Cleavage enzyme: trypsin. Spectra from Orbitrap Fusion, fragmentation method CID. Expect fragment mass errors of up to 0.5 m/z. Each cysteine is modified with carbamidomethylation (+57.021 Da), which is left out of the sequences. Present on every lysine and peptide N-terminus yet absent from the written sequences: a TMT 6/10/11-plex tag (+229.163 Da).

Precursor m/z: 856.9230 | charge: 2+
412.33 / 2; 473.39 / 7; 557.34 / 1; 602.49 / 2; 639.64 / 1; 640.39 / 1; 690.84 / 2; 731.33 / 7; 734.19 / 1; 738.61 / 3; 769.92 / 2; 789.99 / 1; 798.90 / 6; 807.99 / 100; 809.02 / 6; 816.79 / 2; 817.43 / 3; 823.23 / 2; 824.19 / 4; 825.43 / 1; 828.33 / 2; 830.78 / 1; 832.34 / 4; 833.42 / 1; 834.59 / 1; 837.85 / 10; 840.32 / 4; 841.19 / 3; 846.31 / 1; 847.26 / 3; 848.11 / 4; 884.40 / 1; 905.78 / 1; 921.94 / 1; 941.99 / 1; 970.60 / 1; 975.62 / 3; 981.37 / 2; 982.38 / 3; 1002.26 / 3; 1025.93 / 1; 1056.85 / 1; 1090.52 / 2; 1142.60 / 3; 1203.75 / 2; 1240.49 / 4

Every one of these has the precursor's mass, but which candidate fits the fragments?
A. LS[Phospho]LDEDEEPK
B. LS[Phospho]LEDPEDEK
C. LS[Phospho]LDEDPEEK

Candidate A: LS[Phospho]LDEDEEPK. Matched b and y ions stand at 10 for A, 4 for B and 8 for C.

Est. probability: 99%
Explained peaks: y2 +PK = 473.39, y4 +EE = 731.33, y6 +ED = 975.62, y7 +D = 1090.52, b4 = 738.61, b6 +ED = 982.38, b8 +EE = 1240.49, y5-H2O = 828.33, b2-H3PO4 = 412.33, b4-H3PO4 = 640.39, b6-H3PO4 = 884.40, b8-H3PO4 = 1142.60, precursor-H3PO4++ = 807.99, precursor-H2O++ = 848.11